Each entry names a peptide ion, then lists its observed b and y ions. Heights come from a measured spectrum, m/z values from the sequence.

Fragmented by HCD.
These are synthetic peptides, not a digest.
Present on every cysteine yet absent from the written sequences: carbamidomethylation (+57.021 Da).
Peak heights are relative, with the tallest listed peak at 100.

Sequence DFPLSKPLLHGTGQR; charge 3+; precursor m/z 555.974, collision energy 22
(175.119, 1)[y1]  (263.103, 17)[b2]  (328.167, 8)[y6(2+)]  (360.155, 5)[b3]  (360.199, 1)[y3]
(461.247, 1)[y4]  (489.778, 5)[y9(2+)]  (518.268, 12)[y5]  (553.825, 7)[y10(2+)]  (574.827, 6)[b10(2+)]
(597.341, 22)[y11(2+)]  (653.883, 18)[y12(2+)]  (655.327, 1)[y6]  (702.410, 100)[y13(2+)]  (978.548, 3)[y9]
(1011.587, 3)[b9]

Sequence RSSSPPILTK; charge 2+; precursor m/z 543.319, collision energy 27
(147.113, 64)[y1]  (248.160, 75)[y2]  (306.659, 27)[b6(2+)]  (361.245, 33)[y3]  (418.204, 12)[b4]
(419.743, 19)[b8(2+)]  (470.267, 30)[b9(2+)]  (515.257, 13)[b5]  (668.434, 8)[y6]  (725.394, 82)[b7]
(838.478, 100)[b8]  (929.530, 8)[y9]  (939.526, 50)[b9]

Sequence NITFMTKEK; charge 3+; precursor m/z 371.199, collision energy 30
(147.113, 45)[y1]  (228.134, 9)[b2]  (253.153, 18)[y4(2+)]  (276.155, 25)[y2]  (318.673, 14)[y5(2+)]
(392.207, 31)[y6(2+)]  (404.250, 24)[y3]  (442.731, 20)[y7(2+)]  (505.298, 71)[y4]  (636.339, 100)[y5]
(783.407, 21)[y6]

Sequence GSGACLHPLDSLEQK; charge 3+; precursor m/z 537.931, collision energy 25
(145.061, 24)[b2]  (147.113, 2)[y1]  (202.082, 2)[b3]  (259.153, 1)[y4(2+)]  (273.119, 4)[b4]
(275.171, 4)[y2]  (302.669, 1)[y5(2+)]  (342.150, 1)[b7(2+)]  (404.214, 1)[y3]  (416.724, 1)[y7(2+)]
(433.150, 1)[b5]  (465.251, 10)[y8(2+)]  (504.732, 1)[b10(2+)]  (517.298, 1)[y4]  (533.780, 8)[y9(2+)]
(546.234, 1)[b6]  (548.248, 1)[b11(2+)]  (590.322, 9)[y10(2+)]  (604.330, 3)[y5]  (604.790, 1)[b12(2+)]
(669.311, 1)[b13(2+)]  (670.337, 40)[y11(2+)]  (683.293, 1)[b7]  (705.856, 20)[y12(2+)]  (719.357, 2)[y6]
(733.341, 1)[b14(2+)]  (734.367, 100)[y13(2+)]  (777.883, 1)[y14(2+)]  (832.441, 1)[y7]  (929.494, 10)[y8]
(1066.553, 1)[y9]  (1095.489, 1)[b11]  (1179.637, 1)[y10]

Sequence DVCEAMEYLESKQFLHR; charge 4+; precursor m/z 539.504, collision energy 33
(175.119, 86)[y1]  (215.103, 41)[b2]  (312.178, 38)[y2]  (375.133, 18)[b3]  (386.552, 11)[y9(3+)]
(414.746, 15)[y6(2+)]  (425.262, 23)[y3]  (440.907, 8)[y10(3+)]  (458.262, 51)[y7(2+)]  (504.176, 17)[b4]
(522.783, 75)[y8(2+)]  (572.330, 51)[y4]  (575.213, 27)[b5]  (579.325, 95)[y9(2+)]  (647.638, 15)[y15(3+)]
(660.857, 100)[y10(2+)]  (700.389, 55)[y5]  (725.378, 85)[y11(2+)]  (790.898, 50)[y12(2+)]  (826.417, 79)[y13(2+)]
(828.484, 14)[y6]  (890.938, 14)[y14(2+)]  (915.516, 31)[y7]  (1044.558, 20)[y8]  (1157.643, 6)[y9]

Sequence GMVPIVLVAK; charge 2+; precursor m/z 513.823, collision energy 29
(147.113, 2)[y1]  (189.069, 54)[b2]  (218.150, 3)[y2]  (288.138, 10)[b3]  (317.218, 5)[y3]
(370.257, 81)[y7(2+)]  (419.792, 7)[y8(2+)]  (430.302, 7)[y4]  (529.371, 17)[y5]  (642.455, 9)[y6]
(739.508, 100)[y7]  (838.576, 7)[y8]

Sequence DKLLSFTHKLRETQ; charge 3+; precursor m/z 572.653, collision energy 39
(147.076, 64)[y1]  (244.129, 51)[b2]  (248.124, 13)[y2]  (357.213, 34)[b3]  (387.727, 6)[y6(2+)]
(456.257, 53)[y7(2+)]  (506.780, 31)[y8(2+)]  (533.268, 24)[y4]  (580.315, 15)[y9(2+)]  (623.831, 59)[y10(2+)]
(646.352, 84)[y5]  (680.373, 59)[y11(2+)]  (736.915, 39)[y12(2+)]  (774.447, 100)[y6]  (911.506, 52)[y7]
(1012.553, 31)[y8]  (1159.622, 10)[y9]  (1246.654, 20)[y10]

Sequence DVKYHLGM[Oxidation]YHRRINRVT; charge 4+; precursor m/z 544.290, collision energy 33
(110.071, 35)[Imm-H]  (120.066, 100)[y1]  (215.103, 16)[b2]  (343.198, 20)[b3]  (511.281, 16)[y12(3+)]
(556.967, 33)[y13(3+)]  (611.321, 60)[y14(3+)]  (654.020, 39)[y15(3+)]

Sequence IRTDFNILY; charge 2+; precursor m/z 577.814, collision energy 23
(182.081, 26)[y1]  (270.192, 1)[b2]  (295.165, 33)[y2]  (371.240, 1)[b3]  (374.193, 10)[b6(2+)]
(430.735, 46)[b7(2+)]  (486.267, 1)[b4]  (487.277, 17)[b8(2+)]  (522.292, 1)[y4]  (633.336, 1)[b5]
(747.378, 34)[b6]  (860.462, 100)[b7]  (885.435, 1)[y7]  (973.547, 28)[b8]  (1041.536, 1)[y8]

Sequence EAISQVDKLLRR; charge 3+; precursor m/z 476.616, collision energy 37
(175.119, 74)[y1]  (201.087, 13)[b2]  (343.245, 56)[y5(2+)]  (400.759, 12)[y6(2+)]  (444.304, 4)[y3]
(450.293, 25)[y7(2+)]  (514.322, 21)[y8(2+)]  (557.838, 100)[y9(2+)]  (614.380, 20)[y10(2+)]  (649.899, 8)[y11(2+)]
(685.483, 7)[y5]  (800.510, 3)[y6]

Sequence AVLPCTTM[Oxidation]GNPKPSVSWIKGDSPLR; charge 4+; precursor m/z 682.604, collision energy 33
(171.113, 100)[b2]  (175.119, 19)[y1]  (284.197, 20)[b3]  (385.256, 4)[y3]  (386.719, 20)[y7(2+)]
(443.261, 10)[y8(2+)]  (472.288, 38)[y4]  (579.817, 7)[y10(2+)]  (587.315, 8)[y5]  (644.336, 67)[y6]
(662.347, 6)[y18(3+)]  (696.030, 7)[y19(3+)]  (721.394, 93)[y13(2+)]  (772.431, 55)[y7]  (783.056, 26)[y21(3+)]
(815.407, 95)[y22(3+)]  (833.967, 22)[y15(2+)]  (853.102, 13)[y23(3+)]  (885.515, 17)[y8]  (919.500, 6)[y17(2+)]
(1094.065, 9)[y20(2+)]  (1158.627, 10)[y10]  (1441.780, 21)[y13]

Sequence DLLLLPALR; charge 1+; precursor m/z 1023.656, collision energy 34
(175.119, 48)[y1]  (229.118, 21)[b2]  (288.203, 5)[y2]  (342.202, 100)[b3]  (455.286, 59)[b4]
(456.293, 36)[y4]  (568.370, 13)[b5]  (569.377, 10)[y5]  (665.423, 3)[b6]  (682.461, 5)[y6]
(736.460, 3)[b7]  (795.545, 4)[y7]  (849.544, 2)[b8]  (908.629, 96)[y8]